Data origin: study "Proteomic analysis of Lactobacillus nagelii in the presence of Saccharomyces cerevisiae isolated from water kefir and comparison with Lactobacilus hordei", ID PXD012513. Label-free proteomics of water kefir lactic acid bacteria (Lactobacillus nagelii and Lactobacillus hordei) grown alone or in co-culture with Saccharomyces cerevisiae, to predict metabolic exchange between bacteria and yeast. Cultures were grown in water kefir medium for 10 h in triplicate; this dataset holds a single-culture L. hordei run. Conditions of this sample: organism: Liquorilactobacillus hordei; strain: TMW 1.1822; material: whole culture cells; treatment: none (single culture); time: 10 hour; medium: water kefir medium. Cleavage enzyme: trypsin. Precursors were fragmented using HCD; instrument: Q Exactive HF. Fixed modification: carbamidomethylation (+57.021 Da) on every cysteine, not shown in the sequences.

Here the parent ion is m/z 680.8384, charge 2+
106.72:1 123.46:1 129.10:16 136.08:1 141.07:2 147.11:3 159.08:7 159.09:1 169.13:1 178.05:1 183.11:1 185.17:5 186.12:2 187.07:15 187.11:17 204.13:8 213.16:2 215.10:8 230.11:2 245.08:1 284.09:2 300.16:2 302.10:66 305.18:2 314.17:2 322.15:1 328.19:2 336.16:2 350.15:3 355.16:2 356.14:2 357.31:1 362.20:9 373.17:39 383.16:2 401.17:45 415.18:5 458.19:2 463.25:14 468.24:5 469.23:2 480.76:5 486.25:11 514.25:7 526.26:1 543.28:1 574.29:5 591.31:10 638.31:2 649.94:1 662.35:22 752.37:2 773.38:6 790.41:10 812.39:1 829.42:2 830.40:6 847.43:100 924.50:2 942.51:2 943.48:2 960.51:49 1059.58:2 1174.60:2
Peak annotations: 129.10 is y1-H2O | 147.11 is y1 | 159.08 is a2 | 185.17 is internal VI-CO | 186.12 is y2-H2O | 187.07 is b2 | 187.11 is y2-NH3 | 204.13 is y2 | 213.16 is internal VI | 215.10 is internal DV | 230.11 is internal QT | 245.08 is internal ED | 284.09 is b3-H2O | 302.10 is b3 | 305.18 is y3 | 328.19 is internal DVI | 362.20 is y4 | 373.17 is a4 | 383.16 is b4-H2O | 401.17 is b4 | 463.25 is y5 | 480.76 is y10(2+) | 486.25 is a5 | 514.25 is b5 | 574.29 is y6-NH3 | 591.31 is y6 | 662.35 is y7 | 773.38 is y8-NH3 | 790.41 is y8 | 829.42 is y9-H2O | 830.40 is y9-NH3 | 847.43 is y9 | 942.51 is y10-H2O | 943.48 is y10-NH3 | 960.51 is y10 | 1059.58 is y11 | 1174.60 is y12
Best hit: GEDVIGQAQTGTGK (prob. 0.99)
Mods: none | Formula: C55H93N17O23 | Cleavages seen: 12 of 13 | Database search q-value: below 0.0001 | From protein: DEAD-box ATP-dependent RNA helicase CshA (cshA, A0A3S6QMX9) | Location: 38-51 | Taxon: Liquorilactobacillus hordei | Observed mass: 1359.662 Da